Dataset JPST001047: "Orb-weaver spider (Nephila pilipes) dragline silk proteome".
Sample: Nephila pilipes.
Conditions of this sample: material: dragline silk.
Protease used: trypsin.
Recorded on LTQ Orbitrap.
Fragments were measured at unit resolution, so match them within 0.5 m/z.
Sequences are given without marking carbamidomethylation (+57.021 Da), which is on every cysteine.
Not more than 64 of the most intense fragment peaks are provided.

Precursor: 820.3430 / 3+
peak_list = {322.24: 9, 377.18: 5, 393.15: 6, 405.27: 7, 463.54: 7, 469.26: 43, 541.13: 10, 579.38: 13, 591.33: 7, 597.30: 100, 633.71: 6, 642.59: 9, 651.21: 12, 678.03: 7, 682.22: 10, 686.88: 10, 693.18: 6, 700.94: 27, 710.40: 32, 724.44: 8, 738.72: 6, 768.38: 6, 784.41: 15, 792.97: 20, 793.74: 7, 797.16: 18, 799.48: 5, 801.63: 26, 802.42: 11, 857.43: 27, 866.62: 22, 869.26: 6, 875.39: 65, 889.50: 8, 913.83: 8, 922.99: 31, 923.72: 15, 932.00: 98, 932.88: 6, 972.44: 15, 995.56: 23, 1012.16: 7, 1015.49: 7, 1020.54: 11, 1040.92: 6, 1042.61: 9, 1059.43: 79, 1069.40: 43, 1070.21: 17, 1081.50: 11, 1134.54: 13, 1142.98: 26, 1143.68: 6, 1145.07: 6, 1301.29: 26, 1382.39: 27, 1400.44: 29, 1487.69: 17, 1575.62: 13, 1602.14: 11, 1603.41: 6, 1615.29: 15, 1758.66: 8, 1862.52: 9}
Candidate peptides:
- TNGFM[Oxidation]DDQSSSDVSDFLQFM[Oxidation]R (confidence 99%)
Elemental formula: C102H151N27O40S2
Calculated mass: 2458.0053 Da
Precursor mass error: +0.8 ppm
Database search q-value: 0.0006
Source protein: Uncharacterized protein (NPIL_72661, A0A8X6MMH5)
Protein positions: 856-876
Precursor neutral mass: 2458.007 Da
Residues the ladder does not order: T1-F4, M5-D6, Q8-S9, S10-D12
Marked peaks: y2 322.24, y3 469.26, b10-H2O 2+ 541.13, y4-H2O 579.38, y4 597.30, b12 2+ 651.21, b6 682.22, y5-NH3 693.18, b13 2+ 700.94, y5 710.40, y12 2+ 724.44, b15-H2O 2+ 792.97, b7 797.16, b15 2+ 801.63, y6 857.43, b16-H2O 2+ 866.62, b16 2+ 875.39, y15 2+ 889.50, b17-H2O 2+ 922.99, b17 2+ 932.00, y7 972.44, y17 2+ 1020.54, y8 1059.43, b19 2+ 1069.40, b20 2+ 1142.98, b12 1301.29, b13 1400.44, b14 1487.69, b17 1862.52